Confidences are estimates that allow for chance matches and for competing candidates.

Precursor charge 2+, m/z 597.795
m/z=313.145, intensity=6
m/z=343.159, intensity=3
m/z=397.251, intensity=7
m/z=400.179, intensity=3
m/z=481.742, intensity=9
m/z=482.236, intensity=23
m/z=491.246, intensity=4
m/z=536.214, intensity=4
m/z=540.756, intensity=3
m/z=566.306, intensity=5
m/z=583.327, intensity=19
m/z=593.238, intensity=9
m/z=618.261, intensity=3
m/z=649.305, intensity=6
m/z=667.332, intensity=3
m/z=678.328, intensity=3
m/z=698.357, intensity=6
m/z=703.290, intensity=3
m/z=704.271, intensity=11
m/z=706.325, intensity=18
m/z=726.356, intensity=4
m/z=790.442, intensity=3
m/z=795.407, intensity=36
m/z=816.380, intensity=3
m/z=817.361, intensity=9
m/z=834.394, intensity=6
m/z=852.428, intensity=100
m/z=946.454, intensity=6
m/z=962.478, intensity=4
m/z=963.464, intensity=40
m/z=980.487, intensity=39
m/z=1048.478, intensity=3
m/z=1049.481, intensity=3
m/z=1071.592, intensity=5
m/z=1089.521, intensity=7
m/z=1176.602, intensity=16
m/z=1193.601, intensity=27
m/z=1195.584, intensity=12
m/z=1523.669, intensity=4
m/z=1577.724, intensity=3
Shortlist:
#1 DVQGPDWHLK (99%)
Chemical formula: C54H79N15O16 | Protein: Neuroblast differentiation-associated protein AHNAK (AHNAK, Q09666) | Neutral mass: 1193.575 Da
Assignments:
y3 397.251
y4 583.327
y5 698.357
y6 795.407
y7 852.428
y8 980.487
b3 343.159
b4 400.179
b9 1048.478
y4-NH3 566.306
y8-H2O 962.478
y8-NH3 963.464
y8-H2O^2+ 481.742
y8-NH3^2+ 482.236
PDWH internal 536.214
PDWHL internal 649.305
b9 M+1 1049.481

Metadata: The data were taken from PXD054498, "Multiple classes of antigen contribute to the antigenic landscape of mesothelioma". This sample is of Homo sapiens origin. Peptides analyzed as is, no protease digest. Instrument | Bruker Daltonics timsTOF series.